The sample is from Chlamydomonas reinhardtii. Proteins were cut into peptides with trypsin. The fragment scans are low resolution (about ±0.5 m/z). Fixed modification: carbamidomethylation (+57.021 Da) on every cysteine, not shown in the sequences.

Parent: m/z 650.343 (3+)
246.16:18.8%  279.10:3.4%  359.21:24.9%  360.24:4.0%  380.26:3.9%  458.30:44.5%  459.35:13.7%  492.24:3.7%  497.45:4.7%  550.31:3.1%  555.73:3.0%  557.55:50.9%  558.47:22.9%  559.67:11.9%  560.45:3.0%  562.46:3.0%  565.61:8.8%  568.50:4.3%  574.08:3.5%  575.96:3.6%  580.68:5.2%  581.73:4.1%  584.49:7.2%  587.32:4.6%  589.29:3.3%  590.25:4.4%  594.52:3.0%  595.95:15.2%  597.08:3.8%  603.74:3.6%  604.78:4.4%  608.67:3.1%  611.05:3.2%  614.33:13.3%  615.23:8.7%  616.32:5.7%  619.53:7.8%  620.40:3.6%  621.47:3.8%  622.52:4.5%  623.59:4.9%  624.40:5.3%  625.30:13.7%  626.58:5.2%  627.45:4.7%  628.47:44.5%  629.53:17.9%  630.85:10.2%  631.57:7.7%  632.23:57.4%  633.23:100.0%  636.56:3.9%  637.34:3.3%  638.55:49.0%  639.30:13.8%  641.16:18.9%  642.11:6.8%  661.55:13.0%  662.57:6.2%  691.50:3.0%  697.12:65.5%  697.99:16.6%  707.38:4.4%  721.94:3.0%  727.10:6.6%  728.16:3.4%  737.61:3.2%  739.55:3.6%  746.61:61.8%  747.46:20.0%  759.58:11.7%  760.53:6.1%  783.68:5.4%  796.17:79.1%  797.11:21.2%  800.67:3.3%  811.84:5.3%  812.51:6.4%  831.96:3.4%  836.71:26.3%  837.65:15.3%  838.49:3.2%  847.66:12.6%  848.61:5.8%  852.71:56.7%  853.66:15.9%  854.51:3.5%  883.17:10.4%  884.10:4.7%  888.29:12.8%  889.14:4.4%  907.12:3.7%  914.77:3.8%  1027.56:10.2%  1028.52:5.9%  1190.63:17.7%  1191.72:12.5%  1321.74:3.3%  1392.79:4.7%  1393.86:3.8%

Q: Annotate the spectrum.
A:
246.16 → y2 +AR
359.21 → y3 +L
458.30 → y4 +V
557.55 → y5 +V
628.47 → y6 +A
759.58 → y7 +M
380.26 → y7^2
847.66 → y16^2
883.17 → y17^2 +A
497.45 → b6
625.30 → b7 +Q
1027.56 → b11
1190.63 → b12 +Y
595.95 → b12^2
1321.74 → b13 +M
661.55 → b13^2
1392.79 → b14 +A
697.12 → b14^2
746.61 → b15^2 +V
796.17 → b16^2 +V
852.71 → b17^2 +L
888.29 → b18^2 +A
360.24 → y3+i
459.35 → y4+i
558.47 → y5+i
629.53 → y6+i
760.53 → y7+i
1028.52 → b11+i
1191.72 → b12+i
1393.86 → b14+i

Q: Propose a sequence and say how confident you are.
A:
  ALAAGLQSAEDYMAVVLAR: high, 99%

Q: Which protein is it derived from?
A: RRM domain-containing protein (CHLRE_12g546700v5, A0A2K3D6H8), residues 404 to 422.

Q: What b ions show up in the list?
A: b6, b7, b11, b12, b13, b14, b15, b16, b17 and b18.

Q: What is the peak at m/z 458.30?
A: Peak at m/z 458.30, assigned y4: the last 4 residues (VLAR), charge 1+.